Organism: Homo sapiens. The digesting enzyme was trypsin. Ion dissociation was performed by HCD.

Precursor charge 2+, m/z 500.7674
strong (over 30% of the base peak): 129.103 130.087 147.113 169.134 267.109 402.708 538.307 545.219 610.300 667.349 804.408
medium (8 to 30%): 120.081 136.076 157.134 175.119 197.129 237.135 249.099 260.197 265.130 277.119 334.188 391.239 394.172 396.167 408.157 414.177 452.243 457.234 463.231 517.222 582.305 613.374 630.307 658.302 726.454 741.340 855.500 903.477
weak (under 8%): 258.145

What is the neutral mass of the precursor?
999.520 Da, found by subtracting 1.00728 from the m/z and multiplying the difference by 2.

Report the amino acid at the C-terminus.
It is lysine (K).

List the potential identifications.
PVHEFMLK
Estimated confidence: 0.99

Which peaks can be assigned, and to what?
  120.081 imm F
  129.103 y1-H2O
  130.087 y1-NH3
  147.113 y1
  169.134 a2
  197.129 b2
  237.135 int(VH)
  249.099 int(HE-H2O)
  260.197 y2
  267.109 int(HE)
  277.119 int(EF)
  334.188 b3
  391.239 y3
  396.167 int(HEF-H2O)
  402.708 y6^2
  408.157 int(EFM)
  414.177 int(HEF)
  452.243 y7^2
  463.231 b4
  538.307 y4
  545.219 int(HEFM)
  582.305 a5
  610.300 b5
  667.349 y5
  741.340 b6
  804.408 y6
  903.477 y7

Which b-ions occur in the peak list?
b2, b3, b4, b5 and b6.

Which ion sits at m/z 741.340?
The peak at m/z 741.340 is the ion b6, which here means the first 6 residues (PVHEFM), charge 1+.

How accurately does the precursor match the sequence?
Theoretical m/z 500.7679; mass error -0.9 ppm.